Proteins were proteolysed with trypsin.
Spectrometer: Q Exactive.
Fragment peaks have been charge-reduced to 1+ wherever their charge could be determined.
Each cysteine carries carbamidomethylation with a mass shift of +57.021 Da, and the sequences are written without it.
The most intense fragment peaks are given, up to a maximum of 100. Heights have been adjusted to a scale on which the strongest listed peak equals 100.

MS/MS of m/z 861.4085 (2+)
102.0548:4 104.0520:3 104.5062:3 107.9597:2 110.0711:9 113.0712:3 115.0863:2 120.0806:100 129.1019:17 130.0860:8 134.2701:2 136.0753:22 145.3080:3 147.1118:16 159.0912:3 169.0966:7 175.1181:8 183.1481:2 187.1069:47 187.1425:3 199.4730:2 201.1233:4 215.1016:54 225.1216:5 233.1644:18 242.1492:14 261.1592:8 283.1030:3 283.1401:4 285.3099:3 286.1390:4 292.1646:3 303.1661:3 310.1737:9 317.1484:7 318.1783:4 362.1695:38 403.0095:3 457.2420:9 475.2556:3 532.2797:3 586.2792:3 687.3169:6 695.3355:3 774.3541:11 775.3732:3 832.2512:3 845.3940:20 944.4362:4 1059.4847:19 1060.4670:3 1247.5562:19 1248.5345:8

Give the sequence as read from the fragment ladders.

The precursor, m/z 861.4085 with charge state 2+, has neutral mass 1720.802 Da.

y series, read from the C-terminus, beginning at water plus a proton (19.018):
y1 147.1118: +128.0940 = K
y2 310.1737: +163.0619 = Y
y3 457.2420: +147.0683 = F
y4 586.2792: +129.0372 = E
y5 687.3169: +101.0377 = T
y6 774.3541: +87.0372 = S
y7 845.3940: +71.0399 = A
y9 1059.4847: +214.0907 = possibly D + V (order not shown)
y11 1247.5562: +188.0715 = possibly G + M, or S + T (order not shown)
Remaining mass between the last y ion and MH+: 474.25 = residues left unassigned

Reading from the N-terminal end, the b series starts at a proton (1.007):
b2 215.1016: +214.0943 = possibly D + V (order not shown)
b3 362.1695: +147.0679 = F
b4 475.2556: +113.0861 = L/I
b5 532.2797: +57.0241 = G

Joining the ladders at b 532.2797 and y 1059.4847: 131.05 = M

The steps fix [214.0943 Da]FLGM[214.0907 Da]ASTEFYK, where a mass stands for residues that they leave open. Mass does not tell L from I, so L stands for either.

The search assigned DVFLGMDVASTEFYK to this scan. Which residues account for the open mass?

214.0943 = DV (calculated 214.095)
214.0907 = DV (calculated 214.095)
Peptide mass: 1720.802 Da (calculated).

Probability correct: 0.99
Peak labels: 120.0806 imm(F), 215.1016 b2+, 187.1069 a2+, 362.1695 b3+, 136.0753 imm(Y), 845.3940 y7+, 1059.4847 y9+, 1247.5562 y11+, 233.1644 FL-CO internal, 129.1019 y1-H2O+, 147.1118 y1+, 774.3541 y6+, 310.1737 y2+, 457.2420 y3+, 130.0860 y1-NH3+, 261.1592 FL internal, 687.3169 y5+, 286.1390 DVA internal, 318.1783 FLG internal, 102.0548 imm(E), 586.2792 y4+, 475.2556 b4+, 532.2797 b5+, 292.1646 y2-H2O+, 104.0520 imm(M)